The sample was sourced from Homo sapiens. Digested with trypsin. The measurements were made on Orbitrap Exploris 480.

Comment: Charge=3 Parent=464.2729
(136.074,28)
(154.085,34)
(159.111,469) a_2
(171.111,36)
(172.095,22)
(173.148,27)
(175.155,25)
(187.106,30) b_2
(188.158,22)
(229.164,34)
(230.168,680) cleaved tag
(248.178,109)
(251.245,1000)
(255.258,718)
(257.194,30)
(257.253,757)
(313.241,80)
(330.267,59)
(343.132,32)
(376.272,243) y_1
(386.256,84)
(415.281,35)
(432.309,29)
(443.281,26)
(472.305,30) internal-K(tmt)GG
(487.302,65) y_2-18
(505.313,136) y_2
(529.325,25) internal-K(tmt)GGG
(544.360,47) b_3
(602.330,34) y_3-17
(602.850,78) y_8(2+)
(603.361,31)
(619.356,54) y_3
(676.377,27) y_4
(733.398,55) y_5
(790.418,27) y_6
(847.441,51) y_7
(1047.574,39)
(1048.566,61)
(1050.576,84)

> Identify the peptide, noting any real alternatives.
- SVK(tmt)GGGGNEK(tmt), confident

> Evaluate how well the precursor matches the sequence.
Taking 464.2733 as the calculated m/z, the error equals -0.9 ppm.

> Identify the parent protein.
Probable ATP-dependent RNA helicase DDX46 (DDX46, Q7L014), residues 246 to 255.

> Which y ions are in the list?
y1, y2, y3, y4, y5, y6, y7 and y8.

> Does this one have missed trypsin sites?
n = 1; after K3.